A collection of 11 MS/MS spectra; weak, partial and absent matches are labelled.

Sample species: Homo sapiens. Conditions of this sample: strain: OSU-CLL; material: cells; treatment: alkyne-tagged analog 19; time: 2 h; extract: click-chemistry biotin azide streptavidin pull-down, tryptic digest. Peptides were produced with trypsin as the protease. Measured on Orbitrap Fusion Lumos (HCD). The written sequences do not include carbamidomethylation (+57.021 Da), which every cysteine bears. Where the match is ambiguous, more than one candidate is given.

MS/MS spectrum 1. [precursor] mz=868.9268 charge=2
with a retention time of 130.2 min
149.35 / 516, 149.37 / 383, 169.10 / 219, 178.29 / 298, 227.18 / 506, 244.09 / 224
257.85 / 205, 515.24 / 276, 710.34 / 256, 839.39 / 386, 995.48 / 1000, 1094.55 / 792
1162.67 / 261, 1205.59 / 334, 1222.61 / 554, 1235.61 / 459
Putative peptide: ASDQLQVGVEFEASTR [good, 90%]
Modified residues: none
Identified fragments: 710.34 y6; 839.39 y7; 995.48 y9; 1094.55 y10; 1222.61 y11; 515.24 b5; 1205.59 y11-NH3; 244.09 int. DQ

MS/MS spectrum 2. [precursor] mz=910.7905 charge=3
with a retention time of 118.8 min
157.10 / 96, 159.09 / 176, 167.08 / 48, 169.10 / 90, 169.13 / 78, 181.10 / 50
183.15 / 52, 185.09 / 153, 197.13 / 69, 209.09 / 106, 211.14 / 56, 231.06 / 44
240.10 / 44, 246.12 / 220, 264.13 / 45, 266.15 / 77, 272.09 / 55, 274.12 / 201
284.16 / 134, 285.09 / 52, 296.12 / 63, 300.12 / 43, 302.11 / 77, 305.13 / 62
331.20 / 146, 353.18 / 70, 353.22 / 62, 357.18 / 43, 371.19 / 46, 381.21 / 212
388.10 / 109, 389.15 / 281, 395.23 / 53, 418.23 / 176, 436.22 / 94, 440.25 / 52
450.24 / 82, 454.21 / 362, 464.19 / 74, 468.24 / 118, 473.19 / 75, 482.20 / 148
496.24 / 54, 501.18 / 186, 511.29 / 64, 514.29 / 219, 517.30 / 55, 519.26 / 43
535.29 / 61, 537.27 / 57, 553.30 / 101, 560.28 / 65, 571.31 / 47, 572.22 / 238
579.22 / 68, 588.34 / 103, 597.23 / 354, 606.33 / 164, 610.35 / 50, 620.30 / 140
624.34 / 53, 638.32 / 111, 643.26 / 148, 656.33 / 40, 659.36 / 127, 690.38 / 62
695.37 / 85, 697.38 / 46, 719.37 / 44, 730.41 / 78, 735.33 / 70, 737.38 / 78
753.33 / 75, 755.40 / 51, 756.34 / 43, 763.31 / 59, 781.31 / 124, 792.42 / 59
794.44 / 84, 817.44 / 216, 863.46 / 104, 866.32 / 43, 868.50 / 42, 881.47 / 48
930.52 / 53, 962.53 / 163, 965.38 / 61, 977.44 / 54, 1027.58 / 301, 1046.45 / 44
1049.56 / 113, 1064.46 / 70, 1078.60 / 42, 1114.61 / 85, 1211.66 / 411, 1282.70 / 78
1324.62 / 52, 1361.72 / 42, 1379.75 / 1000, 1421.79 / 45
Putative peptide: [Gln->pyro-Glu]-QPSWDPSPVSSTVPAPSPLSAAAVSPSK [firm, 99%]
Modified residues: cyclisation to pyroglutamate on the N-terminus
Identified fragments: 331.20 y3; 418.23 y4; 517.30 y5; 588.34 y6; 730.41 y8; 817.44 y9; 930.52 y10; 1027.58 y11; 514.29 y11++; 1114.61 y12; 1211.66 y13; 606.33 y13++; 1282.70 y14; 1379.75 y15; 690.38 y15++; 209.09 b2; 296.12 b3; 482.20 b4; 597.23 b5; 781.31 b7; 977.44 b9; 157.10 y3-H2O++; 571.31 y6-NH3; 464.19 b4-H2O; 579.22 b5-H2O; 763.31 b7-H2O; 1046.45 b10-H2O; 181.10 a2; 167.08 int. PS-H2O; 169.10 int. PA; 169.13 int. PV-CO; 183.15 int. PL-CO; 185.09 int. PS; 197.13 int. PV; 211.14 int. PL; 246.12 int. SW-CO; 266.15 int. PAP; 274.12 int. SW; 284.16 int. SPV; 300.12 int. DPS; 302.11 int. WD; 353.18 int. PAPS; 371.19 int. SPVS; 381.21 int. PSPV; 389.15 int. SWD; 395.23 int. PSPL; 440.25 int. PLSAA; 450.24 int. PAPSP; 468.24 int. PSPVS; 511.29 int. PLSAAA; 553.30 int. PSPLSA; 159.09 imm W

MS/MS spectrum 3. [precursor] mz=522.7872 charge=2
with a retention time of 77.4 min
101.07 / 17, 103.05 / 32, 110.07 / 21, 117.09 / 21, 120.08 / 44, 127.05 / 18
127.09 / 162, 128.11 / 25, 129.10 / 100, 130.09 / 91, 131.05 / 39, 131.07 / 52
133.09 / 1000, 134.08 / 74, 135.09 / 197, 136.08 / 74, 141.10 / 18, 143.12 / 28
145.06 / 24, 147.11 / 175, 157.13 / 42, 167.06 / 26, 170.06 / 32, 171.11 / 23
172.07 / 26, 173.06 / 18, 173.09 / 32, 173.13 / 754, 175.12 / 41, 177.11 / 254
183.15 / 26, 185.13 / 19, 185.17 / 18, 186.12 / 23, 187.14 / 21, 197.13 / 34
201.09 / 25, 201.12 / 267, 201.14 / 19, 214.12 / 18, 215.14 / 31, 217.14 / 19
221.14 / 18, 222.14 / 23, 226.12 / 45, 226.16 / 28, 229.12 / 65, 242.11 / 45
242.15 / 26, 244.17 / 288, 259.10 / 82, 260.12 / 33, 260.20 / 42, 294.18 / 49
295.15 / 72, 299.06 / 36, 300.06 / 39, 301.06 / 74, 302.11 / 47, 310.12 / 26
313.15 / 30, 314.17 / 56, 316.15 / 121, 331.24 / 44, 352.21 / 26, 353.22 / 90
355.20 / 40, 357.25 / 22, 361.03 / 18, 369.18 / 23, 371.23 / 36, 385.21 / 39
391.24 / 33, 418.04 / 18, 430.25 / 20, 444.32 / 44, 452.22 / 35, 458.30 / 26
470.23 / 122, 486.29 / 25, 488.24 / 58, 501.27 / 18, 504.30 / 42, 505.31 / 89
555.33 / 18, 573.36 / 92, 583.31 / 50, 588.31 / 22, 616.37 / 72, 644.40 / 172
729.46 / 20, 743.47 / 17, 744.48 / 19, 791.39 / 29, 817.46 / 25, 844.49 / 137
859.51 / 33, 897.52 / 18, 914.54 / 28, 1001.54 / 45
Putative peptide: AERDELAIK [good, 90%]
Modified residues: none
Identified fragments: 147.11 y1; 260.20 y2; 331.24 y3; 444.32 y4; 573.36 y5; 844.49 y7; 201.09 b2; 129.10 y1-H2O; 130.09 y1-NH3; 173.09 a2

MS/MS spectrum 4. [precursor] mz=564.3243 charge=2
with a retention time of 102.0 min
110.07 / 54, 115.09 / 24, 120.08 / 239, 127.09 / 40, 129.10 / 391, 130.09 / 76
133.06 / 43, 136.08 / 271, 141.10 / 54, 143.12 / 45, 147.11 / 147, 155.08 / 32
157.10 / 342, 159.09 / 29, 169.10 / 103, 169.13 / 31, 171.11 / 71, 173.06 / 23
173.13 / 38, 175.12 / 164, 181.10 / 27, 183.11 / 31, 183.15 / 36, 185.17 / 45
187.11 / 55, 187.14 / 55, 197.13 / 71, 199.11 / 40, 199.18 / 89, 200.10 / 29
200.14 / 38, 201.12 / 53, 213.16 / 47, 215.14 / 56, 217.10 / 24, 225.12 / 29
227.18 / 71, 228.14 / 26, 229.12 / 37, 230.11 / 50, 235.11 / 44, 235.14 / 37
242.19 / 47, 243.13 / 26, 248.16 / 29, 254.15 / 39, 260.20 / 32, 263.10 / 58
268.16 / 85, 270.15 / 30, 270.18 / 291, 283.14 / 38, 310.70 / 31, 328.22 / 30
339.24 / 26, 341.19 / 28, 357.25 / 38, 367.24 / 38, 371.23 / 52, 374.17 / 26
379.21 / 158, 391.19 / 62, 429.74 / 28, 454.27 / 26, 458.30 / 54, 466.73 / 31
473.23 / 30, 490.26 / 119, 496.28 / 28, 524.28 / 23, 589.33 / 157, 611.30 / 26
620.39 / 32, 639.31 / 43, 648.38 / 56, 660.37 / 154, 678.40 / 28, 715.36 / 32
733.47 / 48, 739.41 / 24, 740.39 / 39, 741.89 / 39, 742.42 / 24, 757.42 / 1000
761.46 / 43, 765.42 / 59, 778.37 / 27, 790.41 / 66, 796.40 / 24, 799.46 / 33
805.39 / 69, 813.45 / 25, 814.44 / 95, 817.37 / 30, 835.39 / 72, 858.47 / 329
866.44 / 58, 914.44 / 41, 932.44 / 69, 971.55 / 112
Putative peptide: GLVPEDKTLR [good, 90%]
Modified residues: none
Identified fragments: 175.12 y1; 858.47 y7; 429.74 y7++; 171.11 b2; 270.18 b3; 367.24 b4; 496.28 b5; 611.30 b6; 739.41 b7; 143.12 a2; 242.19 a3; 339.24 a4

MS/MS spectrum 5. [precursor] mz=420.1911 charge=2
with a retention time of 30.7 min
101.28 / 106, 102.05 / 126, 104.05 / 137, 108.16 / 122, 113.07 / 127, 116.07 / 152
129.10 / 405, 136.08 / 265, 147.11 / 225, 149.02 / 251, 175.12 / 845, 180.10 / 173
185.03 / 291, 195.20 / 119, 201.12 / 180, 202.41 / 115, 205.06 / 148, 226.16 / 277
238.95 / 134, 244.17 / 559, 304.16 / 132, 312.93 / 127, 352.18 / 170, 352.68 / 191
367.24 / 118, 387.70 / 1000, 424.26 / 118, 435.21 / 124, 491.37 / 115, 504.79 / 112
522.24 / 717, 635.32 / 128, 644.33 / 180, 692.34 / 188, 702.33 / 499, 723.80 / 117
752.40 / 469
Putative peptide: M[Oxidation]GLSMER [firm, 99%]
Modified residues: oxidation on M1
Identified fragments: 175.12 y1; 304.16 y2; 435.21 y3; 522.24 y4; 635.32 y5; 692.34 y6; 205.06 b2; 102.05 imm E; 104.05 imm M

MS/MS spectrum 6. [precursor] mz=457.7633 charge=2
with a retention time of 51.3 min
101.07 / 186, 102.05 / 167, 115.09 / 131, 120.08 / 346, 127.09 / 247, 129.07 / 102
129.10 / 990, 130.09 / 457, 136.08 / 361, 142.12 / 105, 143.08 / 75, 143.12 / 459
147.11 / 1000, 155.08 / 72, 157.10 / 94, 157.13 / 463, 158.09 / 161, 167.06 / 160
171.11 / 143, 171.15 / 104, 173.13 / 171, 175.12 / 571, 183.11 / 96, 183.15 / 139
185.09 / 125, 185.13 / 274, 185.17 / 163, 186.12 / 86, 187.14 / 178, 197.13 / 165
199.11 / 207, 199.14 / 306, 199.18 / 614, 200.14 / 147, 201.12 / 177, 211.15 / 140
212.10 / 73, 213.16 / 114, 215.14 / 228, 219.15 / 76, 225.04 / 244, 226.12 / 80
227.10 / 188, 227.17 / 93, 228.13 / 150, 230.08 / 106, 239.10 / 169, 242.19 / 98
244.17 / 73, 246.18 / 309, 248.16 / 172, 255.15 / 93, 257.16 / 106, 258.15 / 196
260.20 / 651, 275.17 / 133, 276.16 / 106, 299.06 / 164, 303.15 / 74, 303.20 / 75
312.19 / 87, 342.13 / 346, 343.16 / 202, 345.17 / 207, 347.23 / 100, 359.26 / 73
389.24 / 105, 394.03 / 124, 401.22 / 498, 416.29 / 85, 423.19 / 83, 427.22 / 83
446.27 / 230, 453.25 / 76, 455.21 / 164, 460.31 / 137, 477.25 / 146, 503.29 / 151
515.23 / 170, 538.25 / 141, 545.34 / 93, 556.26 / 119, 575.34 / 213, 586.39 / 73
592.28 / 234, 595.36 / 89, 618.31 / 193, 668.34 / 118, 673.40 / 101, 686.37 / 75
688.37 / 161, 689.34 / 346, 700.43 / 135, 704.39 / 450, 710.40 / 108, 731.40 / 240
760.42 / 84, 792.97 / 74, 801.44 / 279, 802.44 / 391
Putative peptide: LPEDLTVK [firm, 99%]
Modified residues: none
Identified fragments: 147.11 y1; 246.18 y2; 347.23 y3; 460.31 y4; 575.34 y5; 704.39 y6; 801.44 y7; 401.22 y7++; 211.15 b2; 455.21 b4; 129.10 y1-H2O; 130.09 y1-NH3; 686.37 y6-H2O; 183.15 a2; 312.19 a3; 427.22 a4; 342.13 int. PED; 556.26 int. PEDLT; 102.05 imm E

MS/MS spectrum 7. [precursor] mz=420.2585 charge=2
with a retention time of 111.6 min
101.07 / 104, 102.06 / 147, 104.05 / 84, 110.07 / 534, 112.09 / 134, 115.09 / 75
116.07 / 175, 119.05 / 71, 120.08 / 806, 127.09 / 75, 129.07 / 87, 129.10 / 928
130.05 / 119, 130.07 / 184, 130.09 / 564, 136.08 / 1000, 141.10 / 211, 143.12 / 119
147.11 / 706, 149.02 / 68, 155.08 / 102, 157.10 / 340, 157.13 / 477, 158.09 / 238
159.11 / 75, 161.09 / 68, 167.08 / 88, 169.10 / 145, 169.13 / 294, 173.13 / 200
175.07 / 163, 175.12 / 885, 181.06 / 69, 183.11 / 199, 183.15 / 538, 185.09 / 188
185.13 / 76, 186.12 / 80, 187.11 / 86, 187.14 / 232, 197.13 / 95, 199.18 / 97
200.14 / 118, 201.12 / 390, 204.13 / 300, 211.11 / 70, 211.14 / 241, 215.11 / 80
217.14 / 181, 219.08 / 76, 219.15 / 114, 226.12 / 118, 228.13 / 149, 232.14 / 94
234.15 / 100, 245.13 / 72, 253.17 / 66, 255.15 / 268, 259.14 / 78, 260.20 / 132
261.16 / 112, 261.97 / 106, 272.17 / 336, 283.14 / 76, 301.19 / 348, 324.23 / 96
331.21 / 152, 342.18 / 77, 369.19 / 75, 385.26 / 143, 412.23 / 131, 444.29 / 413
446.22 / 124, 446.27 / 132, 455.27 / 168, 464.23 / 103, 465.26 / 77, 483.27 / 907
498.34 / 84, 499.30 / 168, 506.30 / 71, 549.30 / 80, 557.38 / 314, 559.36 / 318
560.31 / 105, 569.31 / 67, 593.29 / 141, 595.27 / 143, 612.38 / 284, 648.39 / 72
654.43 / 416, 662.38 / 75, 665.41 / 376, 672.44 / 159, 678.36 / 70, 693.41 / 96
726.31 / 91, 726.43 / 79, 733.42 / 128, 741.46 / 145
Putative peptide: LNNLIPR [fair, 80%] / LNNIIPR [speculative, 10%]
I/L variants: identical fragment masses.
Identified fragments, assuming the first: 175.12 y1; 272.17 y2; 385.26 y3; 498.34 y4; 612.38 y5; 726.43 y6; 228.13 b2; 342.18 b3; 158.09 y1-NH3; 255.15 y2-NH3; 211.11 b2-NH3; 200.14 a2; 112.09 imm R-NH3

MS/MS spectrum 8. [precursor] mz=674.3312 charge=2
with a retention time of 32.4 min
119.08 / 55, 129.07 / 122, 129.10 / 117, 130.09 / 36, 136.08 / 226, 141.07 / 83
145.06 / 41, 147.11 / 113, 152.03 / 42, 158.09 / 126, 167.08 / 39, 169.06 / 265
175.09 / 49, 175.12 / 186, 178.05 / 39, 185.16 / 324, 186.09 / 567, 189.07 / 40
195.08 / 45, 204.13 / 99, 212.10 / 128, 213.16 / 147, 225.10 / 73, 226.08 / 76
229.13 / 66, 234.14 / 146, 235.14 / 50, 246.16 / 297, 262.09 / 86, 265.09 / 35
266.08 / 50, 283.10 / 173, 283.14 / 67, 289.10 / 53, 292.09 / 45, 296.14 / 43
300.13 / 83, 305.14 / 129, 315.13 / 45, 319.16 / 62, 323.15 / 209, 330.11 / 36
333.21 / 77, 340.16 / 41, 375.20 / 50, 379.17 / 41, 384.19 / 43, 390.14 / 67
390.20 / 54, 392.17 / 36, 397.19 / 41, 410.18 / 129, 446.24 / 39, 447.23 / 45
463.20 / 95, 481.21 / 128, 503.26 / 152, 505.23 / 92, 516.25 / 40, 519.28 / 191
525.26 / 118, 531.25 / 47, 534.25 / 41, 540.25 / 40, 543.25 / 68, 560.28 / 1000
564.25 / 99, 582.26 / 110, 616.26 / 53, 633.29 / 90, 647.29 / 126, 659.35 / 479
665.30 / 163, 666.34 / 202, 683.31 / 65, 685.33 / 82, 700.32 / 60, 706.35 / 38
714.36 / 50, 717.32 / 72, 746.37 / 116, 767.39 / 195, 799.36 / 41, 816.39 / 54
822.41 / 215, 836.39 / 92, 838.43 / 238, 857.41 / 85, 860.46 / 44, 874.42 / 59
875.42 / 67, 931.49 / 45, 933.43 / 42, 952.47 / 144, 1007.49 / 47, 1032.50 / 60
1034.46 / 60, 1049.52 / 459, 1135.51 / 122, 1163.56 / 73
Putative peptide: IVTCQLQDADGK [good, 90%]
Modified residues: only the fixed ones
Identified fragments: 147.11 y1; 204.13 y2; 319.16 y3; 390.20 y4; 505.23 y5; 633.29 y6; 746.37 y7; 1034.46 y9; 1135.51 y10; 213.16 b2; 129.10 y1-H2O; 130.09 y1-NH3; 616.26 y6-NH3; 857.41 y8-NH3; 185.16 a2

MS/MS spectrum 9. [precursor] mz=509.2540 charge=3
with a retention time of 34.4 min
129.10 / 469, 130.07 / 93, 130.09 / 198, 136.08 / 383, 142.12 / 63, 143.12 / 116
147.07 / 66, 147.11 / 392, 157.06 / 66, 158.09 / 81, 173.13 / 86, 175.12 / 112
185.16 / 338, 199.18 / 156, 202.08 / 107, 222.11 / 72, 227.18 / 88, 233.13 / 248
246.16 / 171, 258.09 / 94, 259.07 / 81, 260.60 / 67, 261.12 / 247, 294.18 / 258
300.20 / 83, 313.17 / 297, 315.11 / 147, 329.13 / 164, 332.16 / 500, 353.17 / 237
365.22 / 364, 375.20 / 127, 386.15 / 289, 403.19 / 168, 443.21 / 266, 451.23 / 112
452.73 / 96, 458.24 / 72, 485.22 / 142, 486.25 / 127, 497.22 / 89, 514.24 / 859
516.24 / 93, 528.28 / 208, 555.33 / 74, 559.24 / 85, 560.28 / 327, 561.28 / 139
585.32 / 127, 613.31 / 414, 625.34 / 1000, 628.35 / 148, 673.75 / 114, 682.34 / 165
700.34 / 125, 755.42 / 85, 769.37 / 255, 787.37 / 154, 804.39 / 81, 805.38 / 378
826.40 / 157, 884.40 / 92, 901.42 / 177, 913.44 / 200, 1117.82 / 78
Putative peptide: KGPCAVSSNPYAFK [firm, 99%]
Modified residues: only the fixed ones
Identified fragments: 147.11 y1; 294.18 y2; 365.22 y3; 528.28 y4; 625.34 y5; 313.17 y5++; 826.40 y7; 913.44 y8; 443.21 b4; 222.11 b4++; 514.24 b5; 613.31 b6; 700.34 b7; 787.37 b8; 901.42 b9; 129.10 y1-H2O; 130.09 y1-NH3; 497.22 b5-NH3; 682.34 b7-H2O; 769.37 b8-H2O; 486.25 a5; 585.32 a6; 202.08 int. SN; 233.13 int. PY-CO; 258.09 int. PC; 261.12 int. PY; 315.11 int. GPC; 329.13 int. PCA; 332.16 int. PYA; 386.15 int. GPCA; 136.08 imm Y

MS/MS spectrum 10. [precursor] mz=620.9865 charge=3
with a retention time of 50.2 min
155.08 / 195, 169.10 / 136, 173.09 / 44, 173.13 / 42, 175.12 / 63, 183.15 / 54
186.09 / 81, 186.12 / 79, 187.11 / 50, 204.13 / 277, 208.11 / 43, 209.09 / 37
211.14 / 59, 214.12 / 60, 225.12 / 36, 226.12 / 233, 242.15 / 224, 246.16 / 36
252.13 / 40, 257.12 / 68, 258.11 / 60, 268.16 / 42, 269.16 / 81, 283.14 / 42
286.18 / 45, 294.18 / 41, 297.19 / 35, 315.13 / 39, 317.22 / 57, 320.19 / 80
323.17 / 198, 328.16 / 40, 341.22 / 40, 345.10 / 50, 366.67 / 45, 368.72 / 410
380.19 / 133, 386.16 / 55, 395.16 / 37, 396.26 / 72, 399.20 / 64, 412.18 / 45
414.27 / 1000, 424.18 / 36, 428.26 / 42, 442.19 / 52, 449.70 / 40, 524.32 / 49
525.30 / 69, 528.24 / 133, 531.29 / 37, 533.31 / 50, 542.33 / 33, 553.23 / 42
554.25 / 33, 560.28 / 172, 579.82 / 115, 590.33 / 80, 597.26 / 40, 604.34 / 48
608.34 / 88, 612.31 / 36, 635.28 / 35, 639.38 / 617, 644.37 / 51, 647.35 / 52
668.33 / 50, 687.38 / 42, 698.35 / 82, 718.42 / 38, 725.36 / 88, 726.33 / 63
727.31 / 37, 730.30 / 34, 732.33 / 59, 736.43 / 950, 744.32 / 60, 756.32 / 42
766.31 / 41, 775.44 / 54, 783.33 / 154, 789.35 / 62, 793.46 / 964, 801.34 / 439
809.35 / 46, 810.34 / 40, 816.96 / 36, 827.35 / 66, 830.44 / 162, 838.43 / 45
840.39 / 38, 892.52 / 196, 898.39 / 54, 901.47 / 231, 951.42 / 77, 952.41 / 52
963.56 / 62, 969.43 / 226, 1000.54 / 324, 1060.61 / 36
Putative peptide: AAAGQESEGPAVGPPQPLGK [firm, 99%]
Modified residues: none
Identified fragments: 204.13 y2; 317.22 y3; 414.27 y4; 542.33 y5; 639.38 y6; 320.19 y6++; 736.43 y7; 368.72 y7++; 793.46 y8; 892.52 y9; 963.56 y10; 1060.61 y11; 214.12 b3; 399.20 b5; 528.24 b6; 744.32 b8; 801.34 b9; 898.39 b10; 969.43 b11; 187.11 y2-NH3; 396.26 y4-H2O; 525.30 y5-NH3; 597.26 b7-H2O; 783.33 b9-H2O; 951.42 b11-H2O; 186.12 a3; 155.08 int. GP; 169.10 int. PA; 183.15 int. PL-CO; 186.09 int. GQ; 211.14 int. PL; 226.12 int. PQ; 252.13 int. GPP; 257.12 int. AGQ; 258.11 int. QE; 268.16 int. PAV; 315.13 int. GQE; 323.17 int. PPQ; 328.16 int. AAGQ; 380.19 int. GPPQ; 386.16 int. AGQE; 533.31 int. PPQPL; 590.33 int. PPQPLG

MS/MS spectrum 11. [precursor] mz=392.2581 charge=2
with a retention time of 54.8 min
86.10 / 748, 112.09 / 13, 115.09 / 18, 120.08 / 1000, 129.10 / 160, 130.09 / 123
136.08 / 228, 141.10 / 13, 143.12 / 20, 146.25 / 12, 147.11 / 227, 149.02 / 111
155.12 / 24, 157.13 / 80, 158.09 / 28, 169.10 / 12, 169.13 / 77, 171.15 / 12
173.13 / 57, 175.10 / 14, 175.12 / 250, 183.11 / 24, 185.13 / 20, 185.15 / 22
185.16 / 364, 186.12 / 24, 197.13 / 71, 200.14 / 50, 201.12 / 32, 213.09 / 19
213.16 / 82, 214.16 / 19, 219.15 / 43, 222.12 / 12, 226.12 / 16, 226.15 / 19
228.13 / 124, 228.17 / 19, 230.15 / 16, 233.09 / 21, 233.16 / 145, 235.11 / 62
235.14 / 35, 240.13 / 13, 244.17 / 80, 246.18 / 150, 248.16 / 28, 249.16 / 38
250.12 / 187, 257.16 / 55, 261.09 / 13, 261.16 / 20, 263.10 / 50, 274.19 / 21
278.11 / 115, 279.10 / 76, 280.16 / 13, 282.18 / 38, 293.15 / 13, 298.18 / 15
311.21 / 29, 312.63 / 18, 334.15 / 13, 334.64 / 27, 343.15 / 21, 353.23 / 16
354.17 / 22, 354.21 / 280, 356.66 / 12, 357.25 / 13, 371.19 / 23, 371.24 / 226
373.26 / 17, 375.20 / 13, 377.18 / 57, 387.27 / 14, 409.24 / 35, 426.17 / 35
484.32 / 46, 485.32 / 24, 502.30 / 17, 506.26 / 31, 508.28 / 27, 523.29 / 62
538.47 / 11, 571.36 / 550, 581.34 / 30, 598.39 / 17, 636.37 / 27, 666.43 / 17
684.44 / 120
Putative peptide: VLSIPVR [tentative, 50%] / VLSLPVR [tentative, 50%]
I/L variants: identical fragment masses.
Identified fragments, assuming the first: 175.12 y1; 274.19 y2; 371.24 y3; 484.32 y4; 571.36 y5; 684.44 y6; 213.16 b2; 158.09 y1-NH3; 257.16 y2-NH3; 353.23 y3-H2O; 354.21 y3-NH3; 666.43 y6-H2O; 282.18 b3-H2O; 185.16 a2; 280.16 int. SIP-H2O; 298.18 int. SIP; 86.10 imm L/I; 112.09 imm R-NH3